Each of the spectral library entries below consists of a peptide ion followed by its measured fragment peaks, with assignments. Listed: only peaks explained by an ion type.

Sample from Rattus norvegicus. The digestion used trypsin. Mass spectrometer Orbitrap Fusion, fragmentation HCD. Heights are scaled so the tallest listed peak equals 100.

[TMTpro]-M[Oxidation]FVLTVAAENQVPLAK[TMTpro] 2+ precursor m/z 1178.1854
120.081	2	immonium F
197.128	3	VP internal
243.109	3	NQ internal
282.181	2	PLA internal
305.214	12	cleaved tag
451.319	43	y1
452.249	15	b1
522.357	35	y2
535.320	27	b2-CH4SO
571.323	5	a2
599.318	14	b2
634.388	36	b3-CH4SO
635.440	5	y3
670.392	8	a3
698.386	20	b3
714.483	3	y4-H2O
732.493	100	y4
747.472	25	b4-CH4SO
811.471	14	b4
831.560	7	y5
848.520	13	b5-CH4SO
894.507	9	b5-H2O
912.518	8	b5
947.588	6	b6-CH4SO
993.576	7	b6-H2O
1011.584	4	b6
1018.624	14	b7-CH4SO
1082.623	5	b7
1089.662	6	b8-CH4SO
1153.656	2	b8
1218.706	5	b9-CH4SO
1332.742	3	b10-CH4SO
1460.802	3	b11-CH4SO
1524.799	2	b11
Confidence in the match: 99%

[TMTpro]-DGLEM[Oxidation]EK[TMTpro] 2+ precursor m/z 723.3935
305.214	23	cleaved tag
392.246	4	a1
420.241	79	b1
451.320	47	y1
477.262	23	b2
562.352	31	a3
580.362	16	y2
590.347	34	b3
663.399	34	y3-CH4SO
691.394	100	a4
719.389	53	b4
727.397	5	y3
792.442	17	y4-CH4SO
802.428	19	b5-CH4SO
905.527	3	y5-CH4SO
931.470	20	b6-CH4SO
962.547	41	y6-CH4SO
1026.546	5	y6
Confidence in the match: 99%

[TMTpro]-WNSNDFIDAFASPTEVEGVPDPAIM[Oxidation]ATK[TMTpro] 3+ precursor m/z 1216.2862
120.081	53	immonium F
141.102	13	PA-CO internal
169.097	21	PA internal
181.097	37	PT-H2O internal
185.092	10	SP internal
187.071	10	DA internal
199.108	20	PT internal
213.087	23	PD internal
229.118	15	ID internal
231.098	8	TE internal
268.129	14	SPT-H2O internal
282.181	10	PAI internal
284.124	8	DPA internal
286.139	11	SPT internal
305.214	19	cleaved tag
310.139	43	PDP internal
328.150	35	PTE internal
376.186	10	DFI internal
381.176	17	PDPA internal
415.182	12	SPTE internal
427.218	18	PTEV internal
451.320	49	y1
463.299	13	a1
491.293	36	b1
552.367	30	y2
605.336	30	b2
613.282	9	PTEVEG internal
623.404	39	y3
692.368	16	b3
706.442	15	y4-CH4SO
806.411	19	b4
819.525	33	y5-CH4SO
921.438	97	b5
987.615	100	y7-CH4SO
1040.510	8	a6
1068.506	60	b6
1181.588	28	b7
1199.694	38	y9-CH4SO
1296.617	36	b8
1367.653	27	b9
1514.722	19	b10
1585.758	14	b11
1654.778	10	b12-H2O
Confidence in the match: 90%

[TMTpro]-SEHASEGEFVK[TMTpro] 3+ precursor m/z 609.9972
120.081	14	immonium F
187.072	5	EG internal
189.087	4	SE-CO internal
217.082	4	SE internal
256.092	3	SEG-H2O internal
274.104	11	SEG internal
305.215	16	cleaved tag
320.673	3	b3-H2O^2
329.678	82	b3^2
334.141	5	GEF internal
365.197	23	b4^2
392.247	23	b1
399.707	16	b5-H2O^2
408.713	23	b5^2
451.321	62	y1
464.229	9	b6-H2O^2
493.294	15	a2
501.745	20	b7^2
503.279	3	b2-H2O
521.290	100	b2
550.389	28	y2
566.266	16	b8^2
630.354	12	a3
658.349	30	b3
697.457	13	y3
701.390	3	a4
729.385	13	b4
883.520	5	y5
Confidence in the match: 99%

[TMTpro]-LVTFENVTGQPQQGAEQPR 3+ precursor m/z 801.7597
120.081	83	immonium F
158.093	9	y1-NH3
159.077	12	TG internal
175.119	29	y1
186.088	9	GQ internal
198.124	9	QP-CO internal
201.124	8	VT internal
221.129	8	TF-CO internal
226.083	17	EN-H2O internal
226.119	42	QP internal
244.093	11	EN internal
249.124	11	TF internal
255.146	35	y2-NH3
257.125	9	QQ internal
272.172	49	y2
277.119	16	FE internal
305.215	26	cleaved tag
354.178	19	QPQ internal
390.304	21	a1
400.231	23	y3
418.299	73	b1
505.756	8	y9^2
517.368	70	b2
529.273	9	y4
600.405	43	b3-H2O
618.416	83	b3
657.333	38	y6
737.490	11	a4
747.474	15	b4-H2O
765.485	41	b4
768.363	13	y7-NH3
785.392	27	y7
894.527	50	b5
896.423	8	y8-NH3
913.450	10	y8
980.577	7	a6
1008.571	42	b6
1010.504	100	y9
1195.583	17	y11
1296.631	17	y12
Confidence in the match: 99%

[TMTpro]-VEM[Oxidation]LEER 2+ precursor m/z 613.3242
157.108	4	y1-H2O
158.092	17	y1-NH3
175.119	87	y1
286.151	5	y2-H2O
287.135	10	y2-NH3
304.161	100	y2
305.214	20	cleaved tag
376.287	28	a1
404.282	39	b1
433.204	4	y3
505.330	6	a2
533.325	33	b2
546.287	22	y4
581.325	58	prec-CH4SO^2
616.362	27	b3-CH4SO
629.325	33	y5-CH4SO
680.361	13	b3
729.446	16	b4-CH4SO
758.367	10	y6-CH4SO
858.488	19	b5-CH4SO
Confidence in the match: 99%